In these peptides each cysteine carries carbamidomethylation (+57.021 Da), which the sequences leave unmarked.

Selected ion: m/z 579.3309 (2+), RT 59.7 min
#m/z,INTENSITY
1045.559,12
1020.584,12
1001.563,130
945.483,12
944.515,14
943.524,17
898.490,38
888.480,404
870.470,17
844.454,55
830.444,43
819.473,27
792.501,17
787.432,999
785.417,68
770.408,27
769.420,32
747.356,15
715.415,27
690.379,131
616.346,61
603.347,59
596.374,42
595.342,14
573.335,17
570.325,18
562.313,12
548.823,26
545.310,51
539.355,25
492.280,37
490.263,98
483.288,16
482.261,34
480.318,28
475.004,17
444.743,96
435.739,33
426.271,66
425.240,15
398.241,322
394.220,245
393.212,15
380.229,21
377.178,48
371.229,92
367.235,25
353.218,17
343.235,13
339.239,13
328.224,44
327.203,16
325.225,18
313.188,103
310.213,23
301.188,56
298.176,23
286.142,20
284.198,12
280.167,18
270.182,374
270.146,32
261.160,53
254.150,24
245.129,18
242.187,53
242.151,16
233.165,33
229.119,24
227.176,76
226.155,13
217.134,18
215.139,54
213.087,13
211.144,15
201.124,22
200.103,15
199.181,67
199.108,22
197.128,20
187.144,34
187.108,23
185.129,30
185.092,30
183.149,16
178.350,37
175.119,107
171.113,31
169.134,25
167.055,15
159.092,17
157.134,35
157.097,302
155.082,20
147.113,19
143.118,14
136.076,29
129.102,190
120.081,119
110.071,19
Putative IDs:
- [+43.0058]-LITPSILSDR (moderate)
Fragment matches: a1 129.102, b1 157.097, int(TP-CO) 171.113, y1 175.119, int(PS) 185.092, int(IT-CO) 187.144, int(IT-H2O) 197.128, int(TP) 199.108, int(IL-CO) 199.181, int(SI) 201.124, int(IT) 215.139, int(IL) 227.176, a2 242.187, b2 270.182, int(PSI-H2O) 280.167, int(TPS) 286.142, int(PSI) 298.176, a3 343.235, b3-H2O 353.218, b3 371.229, y3 377.178, y7²⁺ 394.220, y8-H2O²⁺ 435.739, y8²⁺ 444.743, y4 490.263, y9-H2O²⁺ 492.280, parent-H2O²⁺ 570.325, y5 603.347, y6 690.379, y7-H2O 769.420, y7-NH3 770.408, y7 787.432, y8-H2O 870.470, y8 888.480, y9 1001.563

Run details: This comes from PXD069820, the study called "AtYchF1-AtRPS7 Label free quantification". Species sampled: Arabidopsis thaliana. The proteins were cleaved with trypsin. Note that the data were acquired on Orbitrap Fusion Lumos with HCD fragmentation.